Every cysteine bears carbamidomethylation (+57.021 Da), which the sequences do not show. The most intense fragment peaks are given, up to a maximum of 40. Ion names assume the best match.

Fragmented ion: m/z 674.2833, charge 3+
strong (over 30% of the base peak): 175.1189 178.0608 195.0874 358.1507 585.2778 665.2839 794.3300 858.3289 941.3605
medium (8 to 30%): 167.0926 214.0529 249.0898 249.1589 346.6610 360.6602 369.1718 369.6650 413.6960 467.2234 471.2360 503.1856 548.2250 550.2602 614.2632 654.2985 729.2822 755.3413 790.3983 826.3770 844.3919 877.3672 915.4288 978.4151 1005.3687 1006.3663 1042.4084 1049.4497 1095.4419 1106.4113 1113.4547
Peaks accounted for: y(1) +R = 175.1189; y(3) +YE = 467.2234; y(4) +M(ox) = 614.2632; y(5) +D = 729.2822; y(6) +E = 858.3289; y(7) +M(ox) = 1005.3687; y(7)(2+) = 503.1856; y(8) +T = 1106.4113; b(2) +GH = 195.0874; b(3) +Y = 358.1507; b(4) +L = 471.2360; b(5) +N = 585.2778; b(8) +STA = 844.3919; b(9) +A = 915.4288; y(4)-64 = 550.2602; y(5)-64 = 665.2839; y(6)-64 = 794.3300; y(7)-64 = 941.3605; y(8)-64 = 1042.4084; y(9)-64 = 1113.4547; b(6)-18 = 654.2985; b(7)-18 = 755.3413; b(8)-18 = 826.3770; b(8)-18(2+) = 413.6960; a(2) = 167.0926; internal TM(ox) = 249.0898; y(7) 13C = 1006.3663
Candidate sequences: {"GHYLNSTAATM(ox)EDM(ox)YER": "99%"}
Modified residues: oxidation on M11 and oxidation on M14; Matched intensity: 78%; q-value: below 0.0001; Order taken from the database: G1-H2, S6-A8, Y15-E16

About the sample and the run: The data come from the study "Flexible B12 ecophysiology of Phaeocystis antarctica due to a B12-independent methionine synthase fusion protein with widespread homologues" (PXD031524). Source organism: Phaeocystis antarctica. Enzyme: trypsin. Spectra were acquired on Q Exactive.